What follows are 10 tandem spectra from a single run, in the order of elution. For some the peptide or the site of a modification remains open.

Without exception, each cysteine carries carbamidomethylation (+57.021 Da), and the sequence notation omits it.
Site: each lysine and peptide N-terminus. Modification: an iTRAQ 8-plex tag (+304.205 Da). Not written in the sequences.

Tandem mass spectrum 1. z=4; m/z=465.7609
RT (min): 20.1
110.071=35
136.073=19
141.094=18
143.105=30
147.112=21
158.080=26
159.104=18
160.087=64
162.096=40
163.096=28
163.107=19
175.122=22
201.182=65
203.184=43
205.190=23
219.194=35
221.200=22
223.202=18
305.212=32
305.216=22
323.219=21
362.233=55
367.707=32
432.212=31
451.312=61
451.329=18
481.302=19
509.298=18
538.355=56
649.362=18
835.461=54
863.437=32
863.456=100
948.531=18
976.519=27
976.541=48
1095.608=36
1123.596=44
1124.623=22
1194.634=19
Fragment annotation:
- intact tag, 305.212
- b4++, 367.707
- y1+, 451.312
- y2+, 538.355
- b5+, 863.456
- a6+, 948.531
- b6+, 976.541
- a7+, 1095.608
- b7+, 1123.596
- b8+, 1194.634
Putative IDs:
* ASRDEIFAQSK - highly likely, 90%
Monoisotopic mass: 1859.0362 Da; Error: -11.7 ppm; Share of listed intensity explained: 34%; Bonds covered: 7 of 10; Neutral mass: 1859.014 Da; Residues the ladder does not order: A1-D4

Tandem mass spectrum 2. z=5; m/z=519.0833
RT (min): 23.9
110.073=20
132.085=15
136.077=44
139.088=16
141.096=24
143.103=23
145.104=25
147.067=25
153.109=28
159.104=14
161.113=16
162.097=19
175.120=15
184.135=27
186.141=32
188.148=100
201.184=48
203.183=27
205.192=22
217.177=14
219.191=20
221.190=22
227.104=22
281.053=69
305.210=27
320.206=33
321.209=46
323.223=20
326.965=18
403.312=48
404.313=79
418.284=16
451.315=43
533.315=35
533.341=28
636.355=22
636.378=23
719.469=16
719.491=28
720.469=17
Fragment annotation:
- Y immonium, 136.077
- y1+, 451.315
- b2+, 533.315
Putative IDs:
* LDADKYENDPELEK - about even, 60%
Neutral mass: 2590.380 Da

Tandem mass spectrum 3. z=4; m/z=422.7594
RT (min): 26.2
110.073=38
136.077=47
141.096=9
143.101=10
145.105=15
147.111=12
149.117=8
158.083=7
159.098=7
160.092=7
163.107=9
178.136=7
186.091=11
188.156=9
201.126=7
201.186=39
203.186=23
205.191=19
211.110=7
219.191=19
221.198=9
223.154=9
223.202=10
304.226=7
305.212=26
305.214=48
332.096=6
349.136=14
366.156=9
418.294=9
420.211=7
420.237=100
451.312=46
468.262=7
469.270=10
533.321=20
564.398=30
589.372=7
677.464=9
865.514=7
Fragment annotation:
- H immonium, 110.073
- intact tag, 305.212
- b1+, 420.237
- y1+, 451.312
- b2+, 533.321
- y2+, 564.398
Putative IDs:
* DLLNNHILK - almost certain, 98%
Monoisotopic mass: 1687.0242 Da; Error: -9.3 ppm; Share of listed intensity explained: 37%; Bonds covered: 4 of 8; Neutral mass: 1687.008 Da; Residues the ladder does not order: L3-I7

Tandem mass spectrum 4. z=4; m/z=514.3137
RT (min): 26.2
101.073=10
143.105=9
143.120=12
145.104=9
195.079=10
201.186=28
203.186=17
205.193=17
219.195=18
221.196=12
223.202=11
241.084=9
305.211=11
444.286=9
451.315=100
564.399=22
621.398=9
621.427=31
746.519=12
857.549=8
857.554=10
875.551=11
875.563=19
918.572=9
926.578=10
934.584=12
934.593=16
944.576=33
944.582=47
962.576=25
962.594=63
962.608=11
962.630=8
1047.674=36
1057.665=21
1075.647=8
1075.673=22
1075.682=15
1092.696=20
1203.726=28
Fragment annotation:
- intact tag, 305.211
- y1+, 451.315
- y2+, 564.399
- y3+, 621.427
- b5-H2O+, 857.549
- b5+, 875.563
- a6+, 934.593
- b6-H2O+, 944.582
- b6+, 962.594
- a7+, 1047.674
- b7-H2O+, 1057.665
- y7-NH3+, 1075.647
- b7+, 1075.673
- b8+, 1203.726
Putative IDs:
* RLTVTSLQETGLK - almost certain, 99%
Monoisotopic mass: 2053.2357 Da; Error: -4.8 ppm; Share of listed intensity explained: 55%; Bonds covered: 7 of 12; Neutral mass: 2053.226 Da; Residues the ladder does not order: R1-T5, E9-T10

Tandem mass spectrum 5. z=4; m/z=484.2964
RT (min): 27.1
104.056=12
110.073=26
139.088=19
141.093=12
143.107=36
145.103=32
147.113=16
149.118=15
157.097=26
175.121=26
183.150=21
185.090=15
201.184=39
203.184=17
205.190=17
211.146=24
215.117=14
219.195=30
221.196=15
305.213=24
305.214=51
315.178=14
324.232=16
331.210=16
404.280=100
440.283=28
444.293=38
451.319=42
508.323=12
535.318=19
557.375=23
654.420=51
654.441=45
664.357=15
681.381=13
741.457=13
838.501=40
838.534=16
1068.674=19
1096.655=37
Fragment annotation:
- y1+, 175.121
- y2-NH3+, 215.117
- intact tag, 305.213
- y3+, 331.210
- b1+, 404.280
- y4+, 444.293
- b2+, 535.318
- y5+, 557.375
- y6+, 654.420
- b3+, 664.357
- y7+, 741.457
- y8+, 838.501
- b4+, 1096.655
Putative IDs:
* VMEKPSPLLVGR - almost certain, 99%
Monoisotopic mass: 1933.1644 Da; Error: -4.1 ppm; Share of listed intensity explained: 40%; Bonds covered: 10 of 11; Neutral mass: 1933.156 Da; Residues the ladder does not order: V10-G11

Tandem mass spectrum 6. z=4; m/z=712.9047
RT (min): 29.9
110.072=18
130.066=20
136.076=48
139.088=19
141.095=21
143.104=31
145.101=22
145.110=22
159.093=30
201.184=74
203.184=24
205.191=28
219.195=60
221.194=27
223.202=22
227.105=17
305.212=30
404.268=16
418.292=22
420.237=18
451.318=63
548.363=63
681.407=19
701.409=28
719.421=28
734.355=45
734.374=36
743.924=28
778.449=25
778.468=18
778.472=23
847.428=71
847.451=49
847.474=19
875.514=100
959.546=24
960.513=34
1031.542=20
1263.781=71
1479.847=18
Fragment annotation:
- Y immonium, 136.076
- W immonium, 159.093
- intact tag, 305.212
- y1+, 451.318
- y3+, 681.407
- b7++, 743.924
- y4+, 778.468
- y5+, 875.514
Putative IDs:
* YLDKTEQWSTLPPETK - highly likely, 90%
Monoisotopic mass: 2847.5786 Da; Error: +3.9 ppm; Share of listed intensity explained: 25%; Bonds covered: 5 of 15; Neutral mass: 2847.590 Da; Residues the ladder does not order: Y1-Q7, W8-L11, E14-T15

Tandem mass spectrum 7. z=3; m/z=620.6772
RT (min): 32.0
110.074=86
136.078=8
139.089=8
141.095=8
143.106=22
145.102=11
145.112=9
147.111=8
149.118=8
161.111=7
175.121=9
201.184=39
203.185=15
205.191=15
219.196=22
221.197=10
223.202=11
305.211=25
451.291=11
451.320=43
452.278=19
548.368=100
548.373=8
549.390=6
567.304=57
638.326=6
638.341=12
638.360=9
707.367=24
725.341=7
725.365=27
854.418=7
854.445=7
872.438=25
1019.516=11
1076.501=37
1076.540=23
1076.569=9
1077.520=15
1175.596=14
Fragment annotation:
- H immonium, 110.074
- intact tag, 305.211
- y1+, 451.320
- b1+, 452.278
- y2+, 548.373
- b2+, 567.304
- b3+, 638.341
- y9-H2O++, 638.360
- b4-H2O+, 707.367
- b4+, 725.365
- b5-H2O+, 854.445
- b5+, 872.438
- b6+, 1019.516
- b7+, 1076.540
- b8+, 1175.596
Putative IDs:
* FDASFFGVHPK - almost certain, 99%
Monoisotopic mass: 1859.0191 Da; Error: -5.0 ppm; Share of listed intensity explained: 49%; Bonds covered: 10 of 10; Neutral mass: 1859.010 Da; Residues the ladder does not order: none

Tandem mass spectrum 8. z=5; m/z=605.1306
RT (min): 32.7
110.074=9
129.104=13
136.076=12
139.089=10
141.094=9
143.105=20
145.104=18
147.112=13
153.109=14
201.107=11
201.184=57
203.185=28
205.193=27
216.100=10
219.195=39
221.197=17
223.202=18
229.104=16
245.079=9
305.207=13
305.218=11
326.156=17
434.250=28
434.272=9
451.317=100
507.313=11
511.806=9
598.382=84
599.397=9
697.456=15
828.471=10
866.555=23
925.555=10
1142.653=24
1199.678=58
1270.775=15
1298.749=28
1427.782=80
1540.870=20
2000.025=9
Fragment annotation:
- b1+, 434.250
- y1+, 451.317
- b3++, 507.313
- y6++, 511.806
- y2+, 598.382
- y3+, 697.456
- b2+, 866.555
- y5+, 925.555
- b4+, 1142.653
- b5+, 1199.678
- b6+, 1298.749
- b7+, 1427.782
- b8+, 1540.870
- b12+, 2000.025
Putative IDs:
* EKFEGVELNTDEPPMVFK - almost certain, 99%
Monoisotopic mass: 3020.6297 Da; Error: -4.3 ppm; Share of listed intensity explained: 53%; Bonds covered: 13 of 17; Neutral mass: 3020.617 Da; Residues the ladder does not order: N9-E12, P14-M15

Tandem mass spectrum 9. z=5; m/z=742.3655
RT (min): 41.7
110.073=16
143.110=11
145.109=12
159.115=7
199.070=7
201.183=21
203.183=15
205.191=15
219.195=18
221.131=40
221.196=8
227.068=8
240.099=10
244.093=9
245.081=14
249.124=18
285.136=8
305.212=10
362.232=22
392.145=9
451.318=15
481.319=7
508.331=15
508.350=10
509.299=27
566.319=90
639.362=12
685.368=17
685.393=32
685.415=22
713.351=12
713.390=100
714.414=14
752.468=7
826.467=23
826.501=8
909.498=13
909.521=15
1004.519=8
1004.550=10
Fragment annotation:
- H immonium, 110.073
- internal DQ, 244.093
- internal TF, 249.124
- intact tag, 305.212
- b1+, 362.232
- internal FED, 392.145
- y1+, 451.318
- y2+, 508.331
- b2+, 509.299
- b3+, 566.319
- a4+, 685.393
- b4+, 713.390
- y4+, 752.468
- b5+, 826.467
- b6-H2O+, 909.521
- y6+, 1004.550
Putative IDs:
* GFGFITFEDEQSVDQAVNMHFHDIMGK - highly likely, 90%
Monoisotopic mass: 3706.8010 Da; Error: -2.7 ppm; Share of listed intensity explained: 57%; Bonds covered: 9 of 26; Neutral mass: 3706.791 Da; Residues the ladder does not order: T6-F21, H22-D23, I24-M25

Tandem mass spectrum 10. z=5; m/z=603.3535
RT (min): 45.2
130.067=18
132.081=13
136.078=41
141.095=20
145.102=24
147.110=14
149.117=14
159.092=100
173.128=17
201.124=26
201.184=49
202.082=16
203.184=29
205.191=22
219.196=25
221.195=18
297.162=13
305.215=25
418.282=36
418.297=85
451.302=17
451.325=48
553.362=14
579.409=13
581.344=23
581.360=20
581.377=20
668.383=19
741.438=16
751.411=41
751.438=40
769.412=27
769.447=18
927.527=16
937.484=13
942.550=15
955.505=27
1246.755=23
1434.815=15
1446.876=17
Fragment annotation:
- Y immonium, 136.078
- W immonium, 159.092
- internal SI-CO, 173.128
- internal SI, 201.124
- internal GGS, 202.082
- intact tag, 305.215
- b1+, 418.297
- y1+, 451.325
- a2+, 553.362
- b2+, 581.360
- b3+, 668.383
- b4-H2O+, 751.438
- b4+, 769.447
- a5+, 927.527
- b5+, 955.505
- y5+, 1246.755
- y7+, 1446.876
Putative IDs:
* LYSTWIGGSILASLDTFKK - highly likely, 90%
Monoisotopic mass: 3011.7464 Da; Error: -5.1 ppm; Share of listed intensity explained: 53%; Bonds covered: 8 of 18; Neutral mass: 3011.731 Da; Residues the ladder does not order: I6-A12, S13-L14, D15-K18

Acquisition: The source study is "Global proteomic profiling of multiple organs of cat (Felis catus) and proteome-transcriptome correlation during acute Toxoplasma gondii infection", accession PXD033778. Organism: Felis catus. Recorded for this sample: time: 7 days post-infection. Peptides were generated by digestion with trypsin. For these measurements the instrument was TripleTOF 5600.